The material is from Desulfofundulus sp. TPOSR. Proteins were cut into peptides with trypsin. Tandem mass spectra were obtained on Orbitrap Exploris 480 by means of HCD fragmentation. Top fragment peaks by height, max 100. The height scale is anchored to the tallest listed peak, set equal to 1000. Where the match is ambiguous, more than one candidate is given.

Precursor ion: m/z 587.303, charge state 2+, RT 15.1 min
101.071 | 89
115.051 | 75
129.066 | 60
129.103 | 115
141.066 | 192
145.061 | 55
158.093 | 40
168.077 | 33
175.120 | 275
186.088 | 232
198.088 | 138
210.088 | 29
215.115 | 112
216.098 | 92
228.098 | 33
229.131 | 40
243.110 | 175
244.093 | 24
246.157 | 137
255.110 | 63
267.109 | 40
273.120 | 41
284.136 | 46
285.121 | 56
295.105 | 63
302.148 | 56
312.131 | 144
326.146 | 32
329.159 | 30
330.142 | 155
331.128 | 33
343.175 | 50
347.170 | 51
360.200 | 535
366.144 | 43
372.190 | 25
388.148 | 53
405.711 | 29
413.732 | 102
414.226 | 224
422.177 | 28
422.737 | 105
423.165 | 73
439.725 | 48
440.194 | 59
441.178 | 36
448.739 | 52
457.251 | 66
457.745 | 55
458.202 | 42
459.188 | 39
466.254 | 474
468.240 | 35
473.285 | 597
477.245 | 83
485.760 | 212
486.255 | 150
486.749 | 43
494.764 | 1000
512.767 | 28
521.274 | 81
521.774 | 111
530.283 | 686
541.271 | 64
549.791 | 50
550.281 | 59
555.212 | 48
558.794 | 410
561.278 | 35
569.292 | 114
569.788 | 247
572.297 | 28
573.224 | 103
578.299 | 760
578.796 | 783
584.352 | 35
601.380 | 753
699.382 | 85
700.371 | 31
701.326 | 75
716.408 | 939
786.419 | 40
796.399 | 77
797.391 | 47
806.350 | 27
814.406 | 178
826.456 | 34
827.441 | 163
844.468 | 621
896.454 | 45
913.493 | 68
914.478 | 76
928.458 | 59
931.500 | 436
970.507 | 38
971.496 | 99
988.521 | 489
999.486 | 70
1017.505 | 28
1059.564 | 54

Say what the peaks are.
494.764  y9^2
716.408  y6
578.796  parent-NH3^2
578.299  parent-H2O^2
601.380  y5
530.283  y10^2
844.468  y7
473.285  y4
360.200  y3
988.521  y9
466.254  y8^2
931.500  y8
558.794  y11^2
175.120  y1
186.088  b3
414.226  y7-NH3^2
485.760  y9-H2O^2
814.406  b9
243.110  b4
827.441  y7-NH3
330.142  b5
486.255  y9-NH3^2
312.131  b5-H2O
198.088  int. SQ-H2O
246.157  y2
215.115  a4
521.774  y10-NH3^2
422.737  y7^2
573.224  b7
413.732  y7-H2O^2
971.496  y9-NH3
216.098  int. SQ
101.071  Imm-Q
699.382  y6-NH3
521.274  y10-H2O^2
796.399  b9-H2O
914.478  y8-NH3
701.326  b8
115.051  b2
999.486  b11
913.493  y8-H2O
457.251  y8-H2O^2
255.110  int. GSQ-H2O
129.066  int. GA
928.458  b10
440.194  b6-H2O
550.281  y11-NH3^2
302.148  a5
457.745  y8-NH3^2
145.061  int. GS
1059.564  y10
388.148  int. GSQD
549.791  y11-H2O^2
343.175  y3-NH3
555.212  b7-H2O
458.202  b6
273.120  int. GSQ
229.131  y2-NH3
158.093  a3
970.507  y9-H2O
441.178  b6-NH3
584.352  y5-NH3
826.456  y7-H2O
168.077  b3-H2O
331.128  int. SQD
372.190  int. QDK
244.093  int. QD

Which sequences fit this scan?
1) GGAGSQDKINAR (99%)

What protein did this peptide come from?
Chaperonin GroEL (groL, A0A6N7INE3, Desulfofundulus thermobenzoicus), residues 333 to 344; it is shared, with other genes numbering 1.